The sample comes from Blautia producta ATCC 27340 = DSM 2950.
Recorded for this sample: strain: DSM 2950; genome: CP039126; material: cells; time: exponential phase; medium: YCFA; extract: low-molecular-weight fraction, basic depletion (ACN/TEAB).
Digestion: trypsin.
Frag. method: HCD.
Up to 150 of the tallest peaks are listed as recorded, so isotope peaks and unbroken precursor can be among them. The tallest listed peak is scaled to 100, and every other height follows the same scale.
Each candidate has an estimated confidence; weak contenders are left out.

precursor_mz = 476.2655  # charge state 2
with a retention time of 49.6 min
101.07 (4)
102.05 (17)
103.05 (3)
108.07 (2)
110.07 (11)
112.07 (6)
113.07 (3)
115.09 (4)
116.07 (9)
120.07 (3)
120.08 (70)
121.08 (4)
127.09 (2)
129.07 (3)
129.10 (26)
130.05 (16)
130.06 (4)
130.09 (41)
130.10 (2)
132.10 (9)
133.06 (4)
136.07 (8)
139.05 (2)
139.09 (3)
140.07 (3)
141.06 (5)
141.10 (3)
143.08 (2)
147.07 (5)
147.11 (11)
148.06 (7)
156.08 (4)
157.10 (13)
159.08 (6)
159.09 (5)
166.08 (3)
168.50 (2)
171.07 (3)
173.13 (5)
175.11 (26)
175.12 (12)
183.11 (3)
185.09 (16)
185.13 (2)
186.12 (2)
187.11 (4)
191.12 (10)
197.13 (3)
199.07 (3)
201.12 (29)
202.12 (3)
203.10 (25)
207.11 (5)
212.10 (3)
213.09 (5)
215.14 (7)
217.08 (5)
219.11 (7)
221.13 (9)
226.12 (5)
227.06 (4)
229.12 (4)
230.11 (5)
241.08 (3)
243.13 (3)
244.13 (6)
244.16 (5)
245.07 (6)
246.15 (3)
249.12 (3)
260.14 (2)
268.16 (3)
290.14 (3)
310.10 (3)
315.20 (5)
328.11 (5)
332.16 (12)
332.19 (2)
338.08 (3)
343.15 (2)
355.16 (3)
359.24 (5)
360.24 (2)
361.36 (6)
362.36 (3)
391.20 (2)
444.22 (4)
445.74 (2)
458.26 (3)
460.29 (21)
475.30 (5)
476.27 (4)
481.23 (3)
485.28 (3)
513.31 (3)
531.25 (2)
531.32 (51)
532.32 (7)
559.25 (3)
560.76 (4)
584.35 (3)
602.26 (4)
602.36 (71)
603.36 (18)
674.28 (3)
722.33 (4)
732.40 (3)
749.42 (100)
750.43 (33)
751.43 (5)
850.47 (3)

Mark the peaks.
175.12  y1 +R
246.15  y2 +A
359.24  y3 +L
460.29  y4 +T
531.32  y5 +A
602.36  y6 +A
749.42  y7 +F
850.47  y8 +T
203.10  b2 +TT
513.31  y5-H2O
584.35  y6-H2O
732.40  y7-NH3
185.09  b2-H2O
332.16  b3-H2O
175.11  a2
476.27  p(2+)
115.09  AA-CO internal
143.08  AA internal
185.13  LA internal
191.12  FA-CO internal
197.13  TL-H2O internal
215.14  TL internal
219.11  FA internal
221.13  TF-CO internal
226.12  AAT-H2O internal
244.13  AAT internal
249.12  TF internal
391.20  TFAA internal
120.08  F immonium
121.08  F immonium isotope
360.24  y3 isotope
532.32  y5 isotope
603.36  y6 isotope
750.43  y7 isotope
751.43  y7 2nd isotope

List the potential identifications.
TTFAATLAR (0.99)